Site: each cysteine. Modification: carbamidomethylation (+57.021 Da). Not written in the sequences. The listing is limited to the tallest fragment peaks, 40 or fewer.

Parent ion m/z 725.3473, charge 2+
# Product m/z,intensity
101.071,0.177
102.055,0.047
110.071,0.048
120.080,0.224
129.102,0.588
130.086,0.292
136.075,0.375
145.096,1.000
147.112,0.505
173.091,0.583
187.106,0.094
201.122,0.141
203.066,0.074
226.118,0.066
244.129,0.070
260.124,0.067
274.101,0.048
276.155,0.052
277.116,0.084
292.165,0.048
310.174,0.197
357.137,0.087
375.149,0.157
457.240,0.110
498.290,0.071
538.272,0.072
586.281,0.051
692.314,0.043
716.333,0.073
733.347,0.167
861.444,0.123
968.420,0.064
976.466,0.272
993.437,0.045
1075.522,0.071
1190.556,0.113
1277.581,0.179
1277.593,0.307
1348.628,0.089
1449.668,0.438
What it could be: not identified
Measured neutral mass: 1448.680 Da

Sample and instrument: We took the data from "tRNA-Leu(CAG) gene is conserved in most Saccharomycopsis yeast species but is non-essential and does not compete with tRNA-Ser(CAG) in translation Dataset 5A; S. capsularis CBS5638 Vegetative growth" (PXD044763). The sample originates from Saccharomycopsis capsularis. Sample details: strain: CBS5638; material: cells; time: 3 days (vegetative growth); medium: YPD agar. Digested with trypsin. What were the spectra measured on? Q Exactive. Processing: isotope clusters collapsed and converted to charge 1; other peaks left as measured.